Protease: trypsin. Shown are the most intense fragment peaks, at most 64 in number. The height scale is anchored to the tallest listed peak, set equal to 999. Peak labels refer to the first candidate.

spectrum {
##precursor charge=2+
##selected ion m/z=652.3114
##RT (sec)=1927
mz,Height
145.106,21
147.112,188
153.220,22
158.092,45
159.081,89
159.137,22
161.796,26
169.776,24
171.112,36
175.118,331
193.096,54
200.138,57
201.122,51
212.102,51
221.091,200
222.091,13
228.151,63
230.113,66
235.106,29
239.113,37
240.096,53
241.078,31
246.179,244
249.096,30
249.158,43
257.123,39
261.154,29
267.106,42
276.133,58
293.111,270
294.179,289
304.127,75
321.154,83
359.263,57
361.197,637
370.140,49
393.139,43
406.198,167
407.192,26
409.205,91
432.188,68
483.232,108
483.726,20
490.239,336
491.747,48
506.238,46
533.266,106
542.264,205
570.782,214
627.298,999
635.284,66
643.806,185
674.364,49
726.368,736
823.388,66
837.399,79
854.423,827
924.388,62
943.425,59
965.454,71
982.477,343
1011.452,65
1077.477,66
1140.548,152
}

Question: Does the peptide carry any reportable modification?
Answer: No, nothing to report.

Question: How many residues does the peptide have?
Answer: Its length is 10 residues.

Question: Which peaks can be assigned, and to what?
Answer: 175.12 [y1 +R] | 361.20 [y2 +W] | 490.24 [y3 +E] | 627.30 [y4 +H] | 726.37 [y5 +V] | 854.42 [y6 +Q] | 982.48 [y7 +Q] | 491.75 [y7 2+] | 542.26 [y8 2+ +T] | 1140.55 [y9 +G] | 570.78 [y9 2+] | 221.09 [b2 +YG] | 943.43 [b8] | 158.09 [y1-NH3] | 837.40 [y6-NH3] | 965.45 [y7-NH3] | 483.23 [y7-NH3 2+] | 533.27 [y8-H2O 2+] | 304.13 [b3-H2O] | 432.19 [b4-H2O] | 193.10 [a2] | 643.81 [prec-NH3 2+] | 212.10 [int. TQ-H2O] | 230.11 [int. TQ] | 239.11 [int. HE-CO] | 249.10 [int. HE-H2O] | 257.12 [int. QQ] | 267.11 [int. HE]

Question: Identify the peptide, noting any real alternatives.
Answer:
1. YGTQQVHEWR (almost certain, 99%)

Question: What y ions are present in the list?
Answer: y1, y2, y3, y4, y5, y6, y7, y8 and y9.